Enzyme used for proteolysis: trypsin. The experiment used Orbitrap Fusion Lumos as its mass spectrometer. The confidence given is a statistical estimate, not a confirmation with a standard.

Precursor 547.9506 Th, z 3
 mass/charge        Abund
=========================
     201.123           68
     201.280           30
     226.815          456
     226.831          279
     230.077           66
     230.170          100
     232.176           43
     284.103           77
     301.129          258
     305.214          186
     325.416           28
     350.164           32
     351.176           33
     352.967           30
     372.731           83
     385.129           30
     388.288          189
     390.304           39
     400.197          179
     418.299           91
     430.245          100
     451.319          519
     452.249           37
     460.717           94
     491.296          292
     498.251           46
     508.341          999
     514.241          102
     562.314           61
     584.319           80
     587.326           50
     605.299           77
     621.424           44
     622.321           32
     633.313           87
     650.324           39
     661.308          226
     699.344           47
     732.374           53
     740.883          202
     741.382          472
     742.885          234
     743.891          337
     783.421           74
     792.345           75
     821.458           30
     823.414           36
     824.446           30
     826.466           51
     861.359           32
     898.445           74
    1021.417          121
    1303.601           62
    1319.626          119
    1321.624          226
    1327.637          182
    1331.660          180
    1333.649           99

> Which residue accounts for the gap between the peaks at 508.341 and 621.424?
Spacing 113.083 -> leucine or isoleucine (L/I), residue mass 113.084.

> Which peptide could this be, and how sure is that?
YHVNFMGGDLGK[TMTpro]
Estimated confidence: confident

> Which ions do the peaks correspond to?
508.341 [y2] | 451.319 [y1] | 301.129 [b2] | 661.308 [b5] | 305.214 [tag ion] | 400.197 [b3] | 1021.417 [b9] | 514.241 [b4] | 633.313 [a5] | 792.345 [b6] | 230.077 [int(GGD)] | 621.424 [y3] | 351.176 [int(HVN)]

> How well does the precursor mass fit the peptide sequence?
From the calculated m/z, 547.9508, an error of -0.4 ppm follows.

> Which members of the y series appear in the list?
y1, y2 and y3.

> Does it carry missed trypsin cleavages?
Missed cleavages: none.